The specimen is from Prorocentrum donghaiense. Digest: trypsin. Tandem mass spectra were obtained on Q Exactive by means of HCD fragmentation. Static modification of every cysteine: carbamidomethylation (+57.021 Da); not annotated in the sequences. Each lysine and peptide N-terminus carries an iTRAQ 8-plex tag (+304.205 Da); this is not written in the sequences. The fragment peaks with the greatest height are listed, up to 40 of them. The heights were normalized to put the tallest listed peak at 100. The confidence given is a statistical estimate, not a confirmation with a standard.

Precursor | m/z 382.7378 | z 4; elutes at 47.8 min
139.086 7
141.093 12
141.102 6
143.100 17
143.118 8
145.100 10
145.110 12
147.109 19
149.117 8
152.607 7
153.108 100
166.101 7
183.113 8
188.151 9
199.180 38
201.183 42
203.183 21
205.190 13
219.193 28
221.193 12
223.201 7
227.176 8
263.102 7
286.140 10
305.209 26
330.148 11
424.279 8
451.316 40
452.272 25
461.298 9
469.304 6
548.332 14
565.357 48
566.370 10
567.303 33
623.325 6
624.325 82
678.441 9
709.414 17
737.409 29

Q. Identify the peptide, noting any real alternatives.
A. FDGIILNK
P(correct): 99%
Also possible: none close

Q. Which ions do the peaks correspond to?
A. 286.14 -> int(DGI), 305.21 -> cleaved tag, 424.28 -> a1, 451.32 -> y1, 548.33 -> y2-NH3, 565.36 -> y2, 567.30 -> b2, 624.33 -> b3, 678.44 -> y3, 709.41 -> a4, 737.41 -> b4

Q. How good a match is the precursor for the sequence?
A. With a calculated m/z of 382.7393, the error comes to -4.0 ppm.

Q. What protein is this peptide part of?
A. 50S ribosomal protein L5, chloroplastic (PCOR1329_LOCUS45512, A0ABN9U5U9, Prorocentrum cordatum), residues 197 to 204; it is shared, with other genes numbering 1.

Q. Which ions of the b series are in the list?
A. b2, b3 and b4.